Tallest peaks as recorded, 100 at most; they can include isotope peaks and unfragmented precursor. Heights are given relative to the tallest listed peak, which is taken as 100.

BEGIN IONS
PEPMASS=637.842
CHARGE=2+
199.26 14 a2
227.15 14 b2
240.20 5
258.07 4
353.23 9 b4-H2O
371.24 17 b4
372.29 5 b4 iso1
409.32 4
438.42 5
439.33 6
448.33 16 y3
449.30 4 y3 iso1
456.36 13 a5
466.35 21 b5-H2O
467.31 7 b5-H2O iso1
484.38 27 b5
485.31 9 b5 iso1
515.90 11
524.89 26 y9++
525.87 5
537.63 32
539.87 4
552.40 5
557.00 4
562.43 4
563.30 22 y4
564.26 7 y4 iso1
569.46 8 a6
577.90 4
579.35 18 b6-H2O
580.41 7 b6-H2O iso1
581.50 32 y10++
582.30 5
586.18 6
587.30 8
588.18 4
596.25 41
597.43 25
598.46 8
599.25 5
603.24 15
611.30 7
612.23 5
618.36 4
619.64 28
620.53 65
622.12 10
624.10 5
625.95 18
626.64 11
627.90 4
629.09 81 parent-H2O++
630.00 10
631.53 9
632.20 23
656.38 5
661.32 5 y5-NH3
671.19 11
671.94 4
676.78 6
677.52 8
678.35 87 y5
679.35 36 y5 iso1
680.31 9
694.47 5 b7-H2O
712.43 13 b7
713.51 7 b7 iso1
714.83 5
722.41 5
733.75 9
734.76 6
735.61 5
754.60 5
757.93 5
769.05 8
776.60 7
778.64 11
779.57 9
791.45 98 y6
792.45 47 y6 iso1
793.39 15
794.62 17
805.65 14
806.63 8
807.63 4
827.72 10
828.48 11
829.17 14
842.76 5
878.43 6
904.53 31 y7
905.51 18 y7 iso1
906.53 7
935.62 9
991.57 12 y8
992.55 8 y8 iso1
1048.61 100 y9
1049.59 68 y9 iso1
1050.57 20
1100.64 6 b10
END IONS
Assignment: LLGSLLDDC(cam)LR 99%
Modified residues: carbamidomethylation on C9 | Elemental formula: C54H95N15O18S | Calculated mass: 1273.6700 Da | Share of listed intensity explained: 58% | Bonds covered: 9 of 10 | Order not shown by the fragments: C9-L10

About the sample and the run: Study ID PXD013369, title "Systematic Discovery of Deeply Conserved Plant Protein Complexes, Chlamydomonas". The sample comes from Chlamydomonas reinhardtii. Conditions of this sample: run type: fraction series; strain: UTEX 2337 (cell wall-less); material: whole cells; extract: nuclear extract (CelLytic PN kit); method: size exclusion fractionation (BioSep-SEC-s4000), Orbitrap Fusion; fraction: 27. The sample was digested using trypsin. Fragment m/z values are accurate only to about 0.5.